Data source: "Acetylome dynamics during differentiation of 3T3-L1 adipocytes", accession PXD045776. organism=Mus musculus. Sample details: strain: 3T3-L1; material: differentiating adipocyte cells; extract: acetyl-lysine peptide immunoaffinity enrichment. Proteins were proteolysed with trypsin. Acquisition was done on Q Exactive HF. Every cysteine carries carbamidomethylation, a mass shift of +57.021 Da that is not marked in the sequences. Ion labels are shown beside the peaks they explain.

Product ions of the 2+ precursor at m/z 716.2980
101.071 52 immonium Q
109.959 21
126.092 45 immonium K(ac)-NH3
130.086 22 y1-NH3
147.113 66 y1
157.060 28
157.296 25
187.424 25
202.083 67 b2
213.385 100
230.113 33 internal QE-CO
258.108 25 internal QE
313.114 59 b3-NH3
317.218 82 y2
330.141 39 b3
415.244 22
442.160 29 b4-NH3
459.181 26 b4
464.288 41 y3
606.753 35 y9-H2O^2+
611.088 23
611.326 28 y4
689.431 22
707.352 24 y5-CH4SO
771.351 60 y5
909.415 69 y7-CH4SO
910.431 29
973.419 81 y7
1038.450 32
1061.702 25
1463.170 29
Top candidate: SNQESDCM[+15.9949]FK[+42.0106]K, probability 0.99
Modified residues: oxidation on M8 and acetylation on K10 | Molecular formula: C57H90N16O23S2 | Calculated mass: 1430.5806 Da | Share of listed intensity explained: 70% | Backbone bonds with an ion: 8 of 10 | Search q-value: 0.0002 | From protein: Glycerol-3-phosphate phosphatase (Pgp, Q8CHP8) | Precursor neutral mass: 1430.581 Da | Order not shown by the fragments: S1-N2, S5-D6